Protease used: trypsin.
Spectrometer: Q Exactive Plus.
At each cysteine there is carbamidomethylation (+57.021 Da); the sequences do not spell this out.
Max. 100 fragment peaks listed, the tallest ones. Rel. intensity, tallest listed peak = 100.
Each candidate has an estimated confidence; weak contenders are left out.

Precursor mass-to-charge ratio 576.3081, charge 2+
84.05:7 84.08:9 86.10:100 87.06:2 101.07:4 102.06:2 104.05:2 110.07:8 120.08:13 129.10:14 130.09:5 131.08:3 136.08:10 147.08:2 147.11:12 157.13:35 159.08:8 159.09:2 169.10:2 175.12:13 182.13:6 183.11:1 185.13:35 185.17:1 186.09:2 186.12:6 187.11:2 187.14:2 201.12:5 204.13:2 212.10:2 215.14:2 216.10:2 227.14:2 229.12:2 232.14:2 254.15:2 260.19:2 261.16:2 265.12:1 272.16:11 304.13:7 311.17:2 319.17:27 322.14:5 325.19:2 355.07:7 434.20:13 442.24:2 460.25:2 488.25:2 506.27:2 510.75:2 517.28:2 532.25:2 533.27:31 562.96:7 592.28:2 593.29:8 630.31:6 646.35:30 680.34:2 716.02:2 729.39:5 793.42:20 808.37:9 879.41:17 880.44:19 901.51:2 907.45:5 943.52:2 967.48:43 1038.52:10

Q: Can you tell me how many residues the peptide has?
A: The peptide is 11 residues long.

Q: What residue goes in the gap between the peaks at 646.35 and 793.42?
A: The spacing of 147.07 matches phenylalanine (F), whose residue mass is 147.07.

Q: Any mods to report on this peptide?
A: No modification to report.

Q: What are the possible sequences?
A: LASSFIVDGSR (high, 99%)

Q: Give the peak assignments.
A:
y1 175.12
y3 319.17
y4 434.20
y5 533.27
y6 646.35
y7 793.42
y8 880.44
y9 967.48
y10 1038.52
b2 185.13
b3 272.16
b3-H2O 254.15
b5-H2O 488.25
a2 157.13
int. AS-CO 131.08
int. AS 159.08
int. FI 261.16
int. SSF-H2O 304.13
int. SSF 322.14
imm. L/I 86.10
imm. F 120.08

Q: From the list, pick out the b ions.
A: b2 and b3.

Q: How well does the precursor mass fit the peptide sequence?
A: Computed m/z 576.3064, giving +3.0 ppm error.

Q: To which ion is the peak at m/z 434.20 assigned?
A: At m/z 434.20 the ion is y4, which denotes the last 4 residues (DGSR), charge 1+.

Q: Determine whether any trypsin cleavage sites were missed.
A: Missed cleavages: none.